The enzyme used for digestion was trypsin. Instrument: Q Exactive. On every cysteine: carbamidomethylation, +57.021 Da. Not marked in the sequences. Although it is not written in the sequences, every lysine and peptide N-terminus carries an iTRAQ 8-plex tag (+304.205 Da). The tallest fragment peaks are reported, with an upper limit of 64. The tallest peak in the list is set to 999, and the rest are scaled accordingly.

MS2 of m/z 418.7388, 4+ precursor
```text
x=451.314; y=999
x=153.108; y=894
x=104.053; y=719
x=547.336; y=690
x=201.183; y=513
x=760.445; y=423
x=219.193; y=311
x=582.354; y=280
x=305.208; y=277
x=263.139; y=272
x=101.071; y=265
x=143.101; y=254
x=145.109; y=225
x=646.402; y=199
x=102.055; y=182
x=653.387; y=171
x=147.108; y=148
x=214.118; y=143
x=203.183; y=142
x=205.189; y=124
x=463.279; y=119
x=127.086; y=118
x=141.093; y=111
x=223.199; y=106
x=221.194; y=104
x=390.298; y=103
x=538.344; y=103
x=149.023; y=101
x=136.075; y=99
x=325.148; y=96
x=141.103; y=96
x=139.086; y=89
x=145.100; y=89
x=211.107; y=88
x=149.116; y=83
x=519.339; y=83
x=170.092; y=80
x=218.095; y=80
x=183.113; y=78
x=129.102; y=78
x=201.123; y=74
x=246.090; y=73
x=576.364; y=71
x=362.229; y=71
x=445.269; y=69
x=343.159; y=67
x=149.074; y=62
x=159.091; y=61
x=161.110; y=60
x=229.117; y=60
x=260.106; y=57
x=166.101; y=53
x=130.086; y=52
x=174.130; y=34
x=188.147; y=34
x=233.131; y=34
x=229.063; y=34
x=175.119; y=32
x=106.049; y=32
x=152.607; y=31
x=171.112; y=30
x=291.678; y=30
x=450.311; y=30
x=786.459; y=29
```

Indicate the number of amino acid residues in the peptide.
Peptide length = 9 residues.

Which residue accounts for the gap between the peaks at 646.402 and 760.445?
Between the peaks lies a gap of 114.043, matching asparagine (N), for which the residue mass is 114.043.

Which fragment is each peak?
451.314 = y1, 582.354 = y2, 291.678 = y2++, 653.387 = y3, 547.336 = b2, 646.402 = b3, 760.445 = b4, 390.298 = a1, 519.339 = a2, 325.148 = internal EVN-H2O, 343.159 = internal EVN, 101.071 = imm. Q, 102.055 = imm. E, 104.053 = imm. M, 305.208 = intact tag

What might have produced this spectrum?
LEVNMQAMK (prob. 99%)

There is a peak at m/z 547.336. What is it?
Assignment for m/z 547.336: b2, i.e. the first 2 residues (LE), charge 1+.